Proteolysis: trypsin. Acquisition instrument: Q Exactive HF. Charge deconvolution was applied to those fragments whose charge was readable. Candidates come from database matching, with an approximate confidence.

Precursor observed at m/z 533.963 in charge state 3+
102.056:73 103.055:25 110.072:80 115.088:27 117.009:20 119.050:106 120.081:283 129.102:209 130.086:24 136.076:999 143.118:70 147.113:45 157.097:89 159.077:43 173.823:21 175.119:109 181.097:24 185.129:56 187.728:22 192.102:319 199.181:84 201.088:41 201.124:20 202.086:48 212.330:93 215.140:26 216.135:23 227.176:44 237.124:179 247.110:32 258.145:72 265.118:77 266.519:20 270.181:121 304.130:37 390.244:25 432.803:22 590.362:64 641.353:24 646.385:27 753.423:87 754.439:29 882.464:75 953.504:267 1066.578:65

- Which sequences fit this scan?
  YTGVLLAEYSLSKR
Confidence: firm, 99%

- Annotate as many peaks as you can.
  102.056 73 immonium E
103.055 25 none
110.072 80 none
115.088 27 none
117.009 20 none
119.050 106 none
120.081 283 none
129.102 209 int GV-28
130.086 24 none
136.076 999 immonium Y
143.118 70 none
147.113 45 none
157.097 89 int GV
159.077 43 int TG
173.823 21 none
175.119 109 y_1
181.097 24 none
185.129 56 int LA
187.728 22 none
192.102 319 none
199.181 84 int LL-28
201.088 41 int AE
201.124 20 int SL
202.086 48 none
212.330 93 none
215.140 26 none
216.135 23 int SK
227.176 44 int LL
237.124 179 a_2
247.110 32 b_2-18
258.145 72 int TGV
265.118 77 b_2
266.519 20 none
270.181 121 int GVL
304.130 37 b_3-18
390.244 25 y_3
432.803 22 none
590.362 64 y_5
641.353 24 none
646.385 27 none
753.423 87 y_6
754.439 29 none
882.464 75 y_7
953.504 267 y_8
1066.578 65 y_9

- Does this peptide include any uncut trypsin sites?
  1, C-terminal to K13.